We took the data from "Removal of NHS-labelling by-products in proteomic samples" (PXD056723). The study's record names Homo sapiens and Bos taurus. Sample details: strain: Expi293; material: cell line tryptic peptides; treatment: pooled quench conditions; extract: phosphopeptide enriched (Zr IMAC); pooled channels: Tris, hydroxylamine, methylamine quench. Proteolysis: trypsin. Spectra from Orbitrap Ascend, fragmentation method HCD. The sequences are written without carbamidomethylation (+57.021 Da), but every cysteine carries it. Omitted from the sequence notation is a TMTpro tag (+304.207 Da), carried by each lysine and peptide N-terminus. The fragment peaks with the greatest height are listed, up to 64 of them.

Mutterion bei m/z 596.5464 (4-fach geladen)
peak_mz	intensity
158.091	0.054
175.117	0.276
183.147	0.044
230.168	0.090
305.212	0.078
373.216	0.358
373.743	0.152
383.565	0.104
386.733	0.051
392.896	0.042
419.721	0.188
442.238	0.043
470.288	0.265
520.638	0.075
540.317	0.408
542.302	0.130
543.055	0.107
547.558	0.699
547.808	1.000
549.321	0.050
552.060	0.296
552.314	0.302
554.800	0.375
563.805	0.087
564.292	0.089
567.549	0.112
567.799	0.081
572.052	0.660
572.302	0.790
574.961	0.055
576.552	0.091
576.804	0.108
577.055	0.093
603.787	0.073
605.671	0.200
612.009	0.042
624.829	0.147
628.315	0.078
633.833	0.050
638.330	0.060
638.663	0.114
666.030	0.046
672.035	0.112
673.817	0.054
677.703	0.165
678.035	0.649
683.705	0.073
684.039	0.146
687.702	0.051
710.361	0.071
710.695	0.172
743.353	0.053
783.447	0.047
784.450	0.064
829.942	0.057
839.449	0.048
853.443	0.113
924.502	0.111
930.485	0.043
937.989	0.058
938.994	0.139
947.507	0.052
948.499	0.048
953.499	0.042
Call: SKDAS[+79.9663]PINRWS[+79.9663]PTR
Confidence: strong, 90%
Modified residues: phosphorylation on S5 and phosphorylation on S11 | Monoisotopic mass: 2382.1744 Da | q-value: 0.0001 | Protein match: Serine/threonine-protein kinase PRP4 homolog (PRP4K, Q13523) | Taxon: Homo sapiens | Measured neutral mass: 2382.156 Da | Residues whose order the peaks leave open: S1-D3, A4-S5, P6-S11, P12-T13
Peak assignments: y1-NH3 158.091, y1 175.117, tag ion 305.212, y3 373.216, y4-H3PO4 442.238, b3^2 470.288, b5-H3PO4^2 540.317, y9-H3PO4^2 554.800, parent-H3PO4^4 572.052, parent-H3PO4^4 13C 572.302, y9^2 603.787, y5-H3PO4 628.315, y11-H3PO4^2 673.817